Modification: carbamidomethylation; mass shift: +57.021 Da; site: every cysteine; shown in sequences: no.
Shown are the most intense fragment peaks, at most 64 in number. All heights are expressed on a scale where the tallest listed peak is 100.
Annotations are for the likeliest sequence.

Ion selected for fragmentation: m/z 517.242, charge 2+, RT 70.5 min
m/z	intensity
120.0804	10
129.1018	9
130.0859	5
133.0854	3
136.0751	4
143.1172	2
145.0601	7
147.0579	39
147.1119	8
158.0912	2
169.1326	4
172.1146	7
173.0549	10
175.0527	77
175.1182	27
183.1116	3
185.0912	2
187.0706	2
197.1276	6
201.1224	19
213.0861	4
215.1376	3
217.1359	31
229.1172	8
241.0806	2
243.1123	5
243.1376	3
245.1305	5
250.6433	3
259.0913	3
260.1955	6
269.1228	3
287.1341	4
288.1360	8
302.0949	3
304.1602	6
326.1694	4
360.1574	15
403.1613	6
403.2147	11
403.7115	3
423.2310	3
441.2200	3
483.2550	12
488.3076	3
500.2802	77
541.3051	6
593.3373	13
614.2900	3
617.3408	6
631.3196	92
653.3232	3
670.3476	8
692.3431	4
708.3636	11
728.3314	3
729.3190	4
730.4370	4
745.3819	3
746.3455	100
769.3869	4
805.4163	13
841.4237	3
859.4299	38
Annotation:
m/z 175.1182: y1 +R
m/z 304.1602: y2 +E
m/z 500.2802: y4 +PV
m/z 250.6433: y4++
m/z 631.3196: y5 +M
m/z 746.3455: y6 +D
m/z 859.4299: y7 +I
m/z 175.0527: b1 +[Carbamyl]-M
m/z 288.1360: b2 +I
m/z 403.1613: b3 +D
m/z 158.0912: y1-NH3
m/z 287.1341: y2-NH3
m/z 483.2550: y4-NH3
m/z 614.2900: y5-NH3
m/z 728.3314: y6-H2O
m/z 729.3190: y6-NH3
m/z 841.4237: y7-H2O
m/z 147.0579: a1
m/z 169.1326: int. PV-CO
m/z 197.1276: int. PV
m/z 201.1224: int. ID-CO
m/z 229.1172: int. ID
m/z 326.1694: int. PVE
m/z 360.1574: int. IDM
Peptide matches:
  [Carbamyl]-MIDMPVER, probability 99%
Modified residues: carbamylation on the N-terminus
Bond coverage: 6 of 7
Organism: Homo sapiens
Observed mass: 1032.469 Da
Stretches of unproven order: P5-V6

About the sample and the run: The sample comes from Homo sapiens. The proteins underwent trypsin digestion. Ions fragmented via HCD.